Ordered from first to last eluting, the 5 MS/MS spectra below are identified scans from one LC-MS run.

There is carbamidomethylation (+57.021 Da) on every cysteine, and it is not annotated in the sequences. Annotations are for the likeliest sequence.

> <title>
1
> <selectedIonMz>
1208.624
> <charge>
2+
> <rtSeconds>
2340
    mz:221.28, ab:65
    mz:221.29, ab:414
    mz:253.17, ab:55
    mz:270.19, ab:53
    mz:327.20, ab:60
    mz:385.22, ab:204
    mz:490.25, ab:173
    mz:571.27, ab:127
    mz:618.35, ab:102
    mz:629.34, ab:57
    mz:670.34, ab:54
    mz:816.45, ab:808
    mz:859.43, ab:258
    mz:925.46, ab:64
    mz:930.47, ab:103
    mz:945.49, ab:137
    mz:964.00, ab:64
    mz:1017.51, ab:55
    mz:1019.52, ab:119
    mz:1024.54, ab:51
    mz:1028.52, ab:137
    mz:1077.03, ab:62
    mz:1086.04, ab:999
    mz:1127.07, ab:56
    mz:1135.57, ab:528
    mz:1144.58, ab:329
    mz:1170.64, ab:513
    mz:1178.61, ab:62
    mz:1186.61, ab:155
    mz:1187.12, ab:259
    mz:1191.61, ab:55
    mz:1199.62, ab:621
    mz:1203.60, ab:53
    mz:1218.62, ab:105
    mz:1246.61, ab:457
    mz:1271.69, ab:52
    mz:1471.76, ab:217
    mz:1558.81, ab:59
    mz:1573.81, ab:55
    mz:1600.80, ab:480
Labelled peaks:
y4	490.25
y5	618.35
y7	816.45
y8	945.49
y10	1170.64
y11	1271.69
b2	270.19
b3	385.22
b5	629.34
b7	859.43
b8	930.47
b9	1017.51
b11	1246.61
b13	1471.76
b14	1600.80
b17 2+	964.00
b18 2+	1028.52
b19 2+	1086.04
b20 2+	1135.57
b2-NH3	253.17
b18-H2O 2+	1019.52
b19-H2O 2+	1077.03
a11	1218.62
parent-H2O 2+	1199.62
int TPK	327.20
int PTKED	571.27
int PTKEDV	670.34
Rank 1: IRDMITEASQTPKEPTKEDVK (prob. 0.99)

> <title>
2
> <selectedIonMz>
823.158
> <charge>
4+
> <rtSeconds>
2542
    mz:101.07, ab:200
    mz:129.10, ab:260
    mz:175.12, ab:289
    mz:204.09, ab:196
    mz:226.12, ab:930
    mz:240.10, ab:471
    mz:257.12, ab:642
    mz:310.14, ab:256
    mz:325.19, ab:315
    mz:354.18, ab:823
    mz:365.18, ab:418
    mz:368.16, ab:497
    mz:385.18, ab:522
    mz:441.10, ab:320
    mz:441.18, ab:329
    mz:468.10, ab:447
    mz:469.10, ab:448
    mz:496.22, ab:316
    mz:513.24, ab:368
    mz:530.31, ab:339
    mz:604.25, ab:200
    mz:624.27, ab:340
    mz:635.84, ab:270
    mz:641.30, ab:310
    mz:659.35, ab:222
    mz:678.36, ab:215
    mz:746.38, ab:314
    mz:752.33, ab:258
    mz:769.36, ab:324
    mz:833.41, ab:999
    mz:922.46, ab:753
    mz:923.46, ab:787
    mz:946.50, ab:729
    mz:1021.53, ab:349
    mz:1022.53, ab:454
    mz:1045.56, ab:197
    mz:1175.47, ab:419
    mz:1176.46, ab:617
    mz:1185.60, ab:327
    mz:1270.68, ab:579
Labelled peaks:
y1	175.12
y5	530.31
y6	659.35
y7	746.38
y8	833.41
y9	946.50
y10	1045.56
y12	1270.68
y12 2+	635.84
b2	257.12
b3	385.18
b4	513.24
b5	641.30
b6	769.36
y7-NH3 2+	365.18
b2-NH3	240.10
b3-NH3	368.16
b4-NH3	496.22
b5-NH3	624.27
b6-NH3	752.33
a1	101.07
int QP	226.12
int PQV	325.19
int QQP	354.18
int PQQPQV	678.36
Rank 1: QQQQQQQQQQQQQPQQPQVLSSEGGQLR isolated at M+1 (prob. 0.90)

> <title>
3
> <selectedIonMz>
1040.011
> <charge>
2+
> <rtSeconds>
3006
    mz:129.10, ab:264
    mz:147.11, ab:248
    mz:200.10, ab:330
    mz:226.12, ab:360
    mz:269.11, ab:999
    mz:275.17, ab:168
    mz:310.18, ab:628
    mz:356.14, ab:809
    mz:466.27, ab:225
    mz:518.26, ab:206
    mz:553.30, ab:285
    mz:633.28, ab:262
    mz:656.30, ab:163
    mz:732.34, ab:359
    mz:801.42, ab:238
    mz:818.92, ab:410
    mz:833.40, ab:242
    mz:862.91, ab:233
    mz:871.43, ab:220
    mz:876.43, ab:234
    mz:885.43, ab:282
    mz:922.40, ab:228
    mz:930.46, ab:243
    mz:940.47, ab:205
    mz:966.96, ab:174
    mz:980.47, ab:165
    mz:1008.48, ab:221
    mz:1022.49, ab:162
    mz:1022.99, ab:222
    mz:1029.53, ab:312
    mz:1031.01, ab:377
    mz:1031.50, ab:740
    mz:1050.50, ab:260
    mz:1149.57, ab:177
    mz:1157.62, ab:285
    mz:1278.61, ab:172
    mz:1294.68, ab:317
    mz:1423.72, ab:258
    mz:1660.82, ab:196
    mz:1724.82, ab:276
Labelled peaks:
y1	147.11
y2	310.18
y4	466.27
y5	553.30
y7	801.42
y8	930.46
y9	1029.53
y10	1157.62
y11	1294.68
y12	1423.72
y14 2+	818.92
y15 2+	876.43
y16 2+	940.47
b2	200.10
b6	656.30
b8	922.40
b9	1050.50
b10	1149.57
b11	1278.61
b16 2+	885.43
b17 2+	966.96
y1-H2O	129.10
parent-H2O 2+	1031.01
parent-NH3 2+	1031.50
Rank 1: AQQN(+0.98)NVEHKVETFSGVYK (prob. 0.90)

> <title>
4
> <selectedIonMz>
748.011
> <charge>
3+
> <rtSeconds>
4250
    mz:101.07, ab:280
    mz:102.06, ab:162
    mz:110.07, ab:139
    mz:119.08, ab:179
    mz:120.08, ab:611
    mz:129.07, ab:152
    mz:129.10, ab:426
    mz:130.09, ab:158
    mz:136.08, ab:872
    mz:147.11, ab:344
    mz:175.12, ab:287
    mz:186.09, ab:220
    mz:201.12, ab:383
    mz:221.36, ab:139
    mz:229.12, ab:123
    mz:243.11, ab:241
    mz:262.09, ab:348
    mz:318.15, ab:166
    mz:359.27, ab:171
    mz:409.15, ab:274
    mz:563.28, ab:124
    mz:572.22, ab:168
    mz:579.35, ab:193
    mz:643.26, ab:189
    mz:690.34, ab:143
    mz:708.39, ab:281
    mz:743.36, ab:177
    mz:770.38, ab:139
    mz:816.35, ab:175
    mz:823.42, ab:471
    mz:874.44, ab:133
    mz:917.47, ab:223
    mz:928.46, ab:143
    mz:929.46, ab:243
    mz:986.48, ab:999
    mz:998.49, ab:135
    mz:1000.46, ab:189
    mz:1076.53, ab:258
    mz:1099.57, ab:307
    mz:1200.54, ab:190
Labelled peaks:
y1	147.11
y3	359.27
y5	579.35
y6	708.39
y7	823.42
y8	986.48
y9	1099.57
b2	262.09
b3	409.15
b4	572.22
b5	643.26
y1-H2O	129.10
y1-NH3	130.09
int QG	186.09
int QGG	243.11
imm Q	101.07
imm E	102.06
imm F	120.08
imm Y	136.08
Rank 1: TCFYAEQGGQIYDEGYLVK isolated at M+1 (prob. 0.90)

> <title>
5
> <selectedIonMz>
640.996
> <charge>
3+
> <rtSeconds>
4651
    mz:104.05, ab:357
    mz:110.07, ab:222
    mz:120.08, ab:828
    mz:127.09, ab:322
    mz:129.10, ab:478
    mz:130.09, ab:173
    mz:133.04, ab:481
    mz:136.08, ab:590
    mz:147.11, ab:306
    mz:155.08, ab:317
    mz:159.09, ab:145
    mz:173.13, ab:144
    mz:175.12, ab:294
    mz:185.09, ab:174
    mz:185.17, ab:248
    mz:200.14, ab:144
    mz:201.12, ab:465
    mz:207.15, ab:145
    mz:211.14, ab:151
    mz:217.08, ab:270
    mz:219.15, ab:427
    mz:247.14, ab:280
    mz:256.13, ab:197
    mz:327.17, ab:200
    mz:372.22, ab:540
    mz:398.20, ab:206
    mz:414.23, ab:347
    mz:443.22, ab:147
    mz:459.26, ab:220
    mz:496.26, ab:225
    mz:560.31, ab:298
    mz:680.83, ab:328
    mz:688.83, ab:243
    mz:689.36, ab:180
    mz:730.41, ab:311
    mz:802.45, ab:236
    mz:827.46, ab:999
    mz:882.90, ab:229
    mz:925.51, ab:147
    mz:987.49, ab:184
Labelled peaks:
y1	147.11
y4	372.22
y5	459.26
y6	560.31
y8	730.41
y9	827.46
y9 2+	414.23
y10	987.49
b2	247.14
b7	689.36
b8	802.45
y1-H2O	129.10
y1-NH3	130.09
y2-H2O	200.14
y2-NH3	201.12
a2	219.15
int PG-CO	127.09
int PG	155.08
int SP	185.09
imm M	104.05
imm F	120.08
imm C(cam)	133.04
Rank 1: FVLSGANIMCPGLTSPGAK isolated at M+1 (prob. 0.90)

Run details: The material is from Homo sapiens. Experimental condition: material: bladder tissue; method: LC-MS/MS, Q Exactive HF. The peptides result from digestion with trypsin. Fragmented using HCD.